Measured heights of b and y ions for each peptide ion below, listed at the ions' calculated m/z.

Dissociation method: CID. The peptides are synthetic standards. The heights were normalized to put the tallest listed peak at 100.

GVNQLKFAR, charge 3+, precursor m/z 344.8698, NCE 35
(787.45,1)[b7+]  (640.38,1)[b6+]  (634.40,1)[y5+]  (521.32,1)[y4+]  (512.28,1)[b5+]  (488.29,1)[y8++]
(438.76,100)[y7++]  (399.20,1)[b4+]  (394.23,1)[b7++]  (393.22,4)[y3+]  (381.73,2)[y6++]  (320.69,3)[b6++]
(317.71,1)[y5++]  (271.14,1)[b3+]  (261.16,1)[y4++]  (246.16,1)[y2+]  (197.12,1)[y3++]  (175.12,4)[y1+]
(157.10,8)[b2+]

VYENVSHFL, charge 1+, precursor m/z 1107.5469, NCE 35
(1008.48,2)[y8+]  (976.45,100)[b8+]  (845.42,5)[y7+]  (829.38,38)[b7+]  (716.37,9)[y6+]  (692.33,2)[b6+]
(605.29,4)[b5+]  (602.33,2)[y5+]  (506.22,2)[b4+]  (503.26,14)[y4+]  (416.23,10)[y3+]  (392.18,1)[b3+]

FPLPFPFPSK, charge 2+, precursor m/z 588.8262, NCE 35
(1030.54,3)[b9+]  (1029.58,2)[y9+]  (943.51,1)[b8+]  (932.52,18)[y8+]  (846.45,9)[b7+]  (819.44,100)[y7+]
(722.39,5)[y6+]  (699.39,1)[b6+]  (602.33,4)[b5+]  (575.32,13)[y5+]  (515.29,12)[y9++]  (478.27,1)[y4+]
(466.77,23)[y8++]  (455.27,2)[b4+]  (410.22,10)[y7++]  (361.70,2)[y6++]  (358.21,20)[b3+]  (331.20,8)[y3+]
(288.16,1)[y5++]  (245.13,17)[b2+]  (234.14,1)[y2+]

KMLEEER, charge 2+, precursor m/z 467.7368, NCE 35
(806.37,100)[y6+]  (760.35,10)[b6+]  (675.33,72)[y5+]  (631.31,24)[b5+]  (562.25,22)[y4+]  (502.27,6)[b4+]
(433.20,21)[y3+]  (373.23,8)[b3+]  (338.17,31)[y5++]  (316.16,2)[b5++]  (304.16,36)[y2+]  (260.14,6)[b2+]
(175.12,15)[y1+]

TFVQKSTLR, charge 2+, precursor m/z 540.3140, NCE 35
(978.57,1)[y8+]  (905.51,6)[b8+]  (831.50,69)[y7+]  (792.43,2)[b7+]  (732.44,98)[y6+]  (691.38,5)[b6+]
(604.38,90)[y5+]  (604.35,90)[b5+]  (489.79,24)[y8++]  (476.28,95)[y4+]  (476.25,95)[b4+]  (453.26,1)[b8++]
(416.26,100)[y7++]  (396.72,1)[b7++]  (389.25,13)[y3+]  (366.72,5)[y6++]  (348.19,16)[b3+]  (346.19,1)[b6++]
(288.20,4)[y2+]  (249.12,55)[b2+]  (238.65,1)[y4++]  (175.12,6)[y1+]